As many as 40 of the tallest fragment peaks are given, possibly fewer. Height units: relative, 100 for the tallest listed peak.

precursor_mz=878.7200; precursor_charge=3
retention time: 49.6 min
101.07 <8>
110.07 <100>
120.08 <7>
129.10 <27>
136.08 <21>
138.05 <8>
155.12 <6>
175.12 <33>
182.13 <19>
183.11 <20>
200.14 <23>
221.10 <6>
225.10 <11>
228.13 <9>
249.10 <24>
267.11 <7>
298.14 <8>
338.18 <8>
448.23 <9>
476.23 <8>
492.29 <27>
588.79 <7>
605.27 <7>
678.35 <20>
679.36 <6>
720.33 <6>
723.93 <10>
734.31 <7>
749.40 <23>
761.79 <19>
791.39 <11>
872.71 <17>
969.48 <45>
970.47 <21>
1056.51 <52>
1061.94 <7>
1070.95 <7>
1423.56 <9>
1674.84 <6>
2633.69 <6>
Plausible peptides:
* QVQHEESTEGEADHSGYAGELGFR picked at isotope +1 [probable]
Calculated mass: 2632.1426 Da | Cleavages seen: 8 of 23 | From protein: Ubiquitin recognition factor in ER-associated degradation protein 1 (UFD1, Q92890) | Position in protein: 203-226 | Stretches of unproven order: Q1-V2, Q3-H4, E5-H14, G16-Y17, G19-E20, L21-F23
Ions assigned:
175.12 → y1
492.29 → y4
678.35 → y6
749.40 → y7
969.48 → y9
1056.51 → y10
1070.95 → y20++
228.13 → b2
1061.94 → y20-H2O++
338.18 → b3-H2O
476.23 → b4-NH3
605.27 → b5-NH3
734.31 → b6-NH3
1423.56 → b13-NH3
101.07 → a1
200.14 → a2
872.71 → prec-NH3+++
225.10 → internal HS
249.10 → internal HE-H2O
267.11 → internal HE
110.07 → imm(H)
120.08 → imm(F)
136.08 → imm(Y)

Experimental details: The sample under study is from Homo sapiens. Sample details: material: primary fibroblasts; treatment: interleukin 1-beta; extract: cytoplasmic fraction; method: Q Exactive, data-dependent, label-free. The digesting enzyme was trypsin. Precursor fragmentation: HCD.